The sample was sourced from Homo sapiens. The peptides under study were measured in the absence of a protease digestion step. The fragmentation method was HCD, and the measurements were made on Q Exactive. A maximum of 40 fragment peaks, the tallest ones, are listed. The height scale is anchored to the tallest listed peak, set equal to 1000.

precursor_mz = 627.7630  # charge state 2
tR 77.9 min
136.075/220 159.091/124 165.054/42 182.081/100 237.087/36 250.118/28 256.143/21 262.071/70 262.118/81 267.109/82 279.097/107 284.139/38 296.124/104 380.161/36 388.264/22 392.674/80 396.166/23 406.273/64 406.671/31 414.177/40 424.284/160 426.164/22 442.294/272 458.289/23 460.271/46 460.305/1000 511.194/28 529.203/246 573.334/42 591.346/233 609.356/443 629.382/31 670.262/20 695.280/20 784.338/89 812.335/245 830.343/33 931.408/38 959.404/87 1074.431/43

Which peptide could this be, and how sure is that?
{"HEFDPWFNY": "99%"}

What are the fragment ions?
b4 529.20, b6 812.34, Imm-Y 136.08, Imm-W 159.09, y2-NH3 279.10, y2 296.12, y1 182.08, a6 784.34, b7 959.40, b2 267.11, b3 414.18, a7 931.41, b6^2 406.67, b4-H2O 511.19, b3-H2O 396.17, y3-NH3 426.16

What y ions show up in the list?
y1 and y2.

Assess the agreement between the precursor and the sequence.
Theoretical m/z 627.7644; mass error -2.2 ppm.